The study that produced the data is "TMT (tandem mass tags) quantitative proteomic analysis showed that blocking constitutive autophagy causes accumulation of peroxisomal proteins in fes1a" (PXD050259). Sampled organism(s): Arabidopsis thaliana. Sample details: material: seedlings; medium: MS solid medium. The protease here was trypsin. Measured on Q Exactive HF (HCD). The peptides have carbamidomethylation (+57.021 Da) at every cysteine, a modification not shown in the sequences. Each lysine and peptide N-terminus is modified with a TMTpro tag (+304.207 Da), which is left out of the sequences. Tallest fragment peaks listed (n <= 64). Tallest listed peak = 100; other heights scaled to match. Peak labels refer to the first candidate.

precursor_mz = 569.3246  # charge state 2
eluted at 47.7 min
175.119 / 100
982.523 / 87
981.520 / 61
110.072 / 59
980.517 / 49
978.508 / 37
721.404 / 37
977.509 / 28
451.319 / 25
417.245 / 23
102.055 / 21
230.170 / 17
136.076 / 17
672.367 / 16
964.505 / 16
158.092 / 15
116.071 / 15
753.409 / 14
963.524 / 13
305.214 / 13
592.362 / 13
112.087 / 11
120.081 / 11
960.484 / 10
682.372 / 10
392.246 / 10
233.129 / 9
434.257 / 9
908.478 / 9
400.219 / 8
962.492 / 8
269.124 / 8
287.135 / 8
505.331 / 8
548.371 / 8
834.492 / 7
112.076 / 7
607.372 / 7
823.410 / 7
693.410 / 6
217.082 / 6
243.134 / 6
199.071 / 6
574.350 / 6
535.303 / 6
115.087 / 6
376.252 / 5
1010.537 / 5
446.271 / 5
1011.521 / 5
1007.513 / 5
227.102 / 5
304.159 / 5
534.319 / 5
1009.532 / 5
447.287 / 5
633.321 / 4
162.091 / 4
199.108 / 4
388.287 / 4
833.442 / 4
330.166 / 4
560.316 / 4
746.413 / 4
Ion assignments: 175.119 [y1 +R], 304.159 [y2 +E], 417.245 [y3 +L], 633.321 [y5 +SE], 392.246 [b1 +S], 505.331 [b2 +L], 592.362 [b3 +S], 721.404 [b4 +E], 834.492 [b5 +L], 963.524 [b6 +E], 158.092 [y1-NH3], 287.135 [y2-NH3], 400.219 [y3-NH3], 574.350 [b3-H2O], 693.410 [a4], 560.316 [parent-H2O++], 330.166 [int. LSE], 102.055 [Imm-E], 112.087 [Imm-R-NH3], 305.214 [intact tag]
Rank 1: SLSELER [65%] or SISELER [35%]
The I/L forms fit the peaks equally well.
Probable second peptide in the scan: AASSSDTLPEGLTR [z=3] - 446.271 [y4], 447.287 [b2], 534.319 [b3], 672.367 [y6], 823.410 [b6]